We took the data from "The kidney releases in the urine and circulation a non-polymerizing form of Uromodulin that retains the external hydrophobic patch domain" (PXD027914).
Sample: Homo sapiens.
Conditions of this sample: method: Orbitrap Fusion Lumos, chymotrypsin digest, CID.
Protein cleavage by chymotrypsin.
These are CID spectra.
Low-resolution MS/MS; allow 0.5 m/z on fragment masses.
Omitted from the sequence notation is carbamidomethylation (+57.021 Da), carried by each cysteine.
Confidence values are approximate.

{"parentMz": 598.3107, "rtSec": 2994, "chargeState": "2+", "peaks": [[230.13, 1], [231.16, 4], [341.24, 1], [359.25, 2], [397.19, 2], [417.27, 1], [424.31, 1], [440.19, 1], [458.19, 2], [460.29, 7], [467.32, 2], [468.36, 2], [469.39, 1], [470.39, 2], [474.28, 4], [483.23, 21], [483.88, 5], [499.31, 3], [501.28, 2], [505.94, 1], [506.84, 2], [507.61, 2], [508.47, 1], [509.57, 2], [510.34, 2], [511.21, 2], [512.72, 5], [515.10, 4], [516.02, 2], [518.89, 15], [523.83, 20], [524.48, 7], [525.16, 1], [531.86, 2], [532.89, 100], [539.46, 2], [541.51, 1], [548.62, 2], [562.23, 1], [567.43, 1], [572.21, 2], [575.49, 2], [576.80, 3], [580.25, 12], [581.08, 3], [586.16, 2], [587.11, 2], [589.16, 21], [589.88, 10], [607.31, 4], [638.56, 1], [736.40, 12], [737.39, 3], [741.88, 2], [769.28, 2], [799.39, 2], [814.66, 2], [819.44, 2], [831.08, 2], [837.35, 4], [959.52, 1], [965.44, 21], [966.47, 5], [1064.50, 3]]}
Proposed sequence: VHCPIETQVL - 99%
Theoretical neutral mass: 1194.6067 Da
Bond coverage: 6 of 9
Protein match: Retinoic acid receptor responder protein 2 (RARRES2, Q99969)
Residues: 115-124
Observed mass: 1194.607 Da
Stretches of unproven order: V1-C3, P4-I5
Identified fragments: 231.16 y2+ | 460.29 y4+ | 799.39 y7+ | 397.19 b3+ | 607.31 b5+ | 736.40 b6+ | 837.35 b7+ | 965.44 b8+ | 483.23 b8++ | 1064.50 b9+ | 532.89 b9++ | 572.21 y5-NH3+ | 523.83 b9-H2O++ | 737.39 b6+ 13C | 966.47 b8+ 13C